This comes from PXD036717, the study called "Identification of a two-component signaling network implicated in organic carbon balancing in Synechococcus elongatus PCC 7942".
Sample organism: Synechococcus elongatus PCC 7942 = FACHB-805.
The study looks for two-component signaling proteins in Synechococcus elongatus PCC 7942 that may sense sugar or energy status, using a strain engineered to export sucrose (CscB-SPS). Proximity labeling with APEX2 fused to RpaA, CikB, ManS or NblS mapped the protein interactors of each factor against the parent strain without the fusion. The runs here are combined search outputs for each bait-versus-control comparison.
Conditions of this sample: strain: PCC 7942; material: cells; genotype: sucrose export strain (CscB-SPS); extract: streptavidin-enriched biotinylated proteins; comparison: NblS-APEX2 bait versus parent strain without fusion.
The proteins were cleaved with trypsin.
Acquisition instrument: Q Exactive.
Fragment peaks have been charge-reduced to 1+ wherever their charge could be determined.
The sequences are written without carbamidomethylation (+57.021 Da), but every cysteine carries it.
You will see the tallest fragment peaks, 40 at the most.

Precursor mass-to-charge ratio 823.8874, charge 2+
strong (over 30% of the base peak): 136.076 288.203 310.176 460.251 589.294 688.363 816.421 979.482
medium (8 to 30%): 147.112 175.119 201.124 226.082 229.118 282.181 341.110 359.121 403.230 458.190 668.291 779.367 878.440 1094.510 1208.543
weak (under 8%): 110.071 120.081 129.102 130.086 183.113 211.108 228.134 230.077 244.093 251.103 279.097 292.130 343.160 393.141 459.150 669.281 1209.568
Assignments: 175.119 is y1; 288.203 is y2; 403.230 is y3; 460.251 is y4; 589.294 is y5; 688.363 is y6; 816.421 is y7; 979.482 is y8; 1094.510 is y9; 1208.543 is y10; 211.108 is b2; 310.176 is b3; 668.291 is b6; 183.113 is a2; 282.181 is a3; 201.124 is int. VE-CO; 226.082 is int. EN-H2O; 228.134 is int. QV; 229.118 is int. VE; 230.077 is int. ND; 244.093 is int. EN; 251.103 is int. DY-CO; 279.097 is int. DY; 292.130 is int. YQ; 341.110 is int. END-H2O; 343.160 is int. VEN; 359.121 is int. END; 393.141 is int. NDY; 458.190 is int. VEND; 136.076 is imm. Y
Suggested sequence: (pyro)-QVVENDYQVEGDLR
Match probability: 0.99
Lower-ranked matches: n/a
Mods: cyclisation to pyroglutamate on the N-terminus; Theoretical neutral mass: 1645.7584 Da; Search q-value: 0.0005; Protein match: Small ribosomal subunit protein uS13 (rpsM, Q31L28); Protein positions: 58-71; Taxon: Synechococcus elongatus; Precursor neutral mass: 1645.760 Da; Order not shown by the fragments: Q1-V2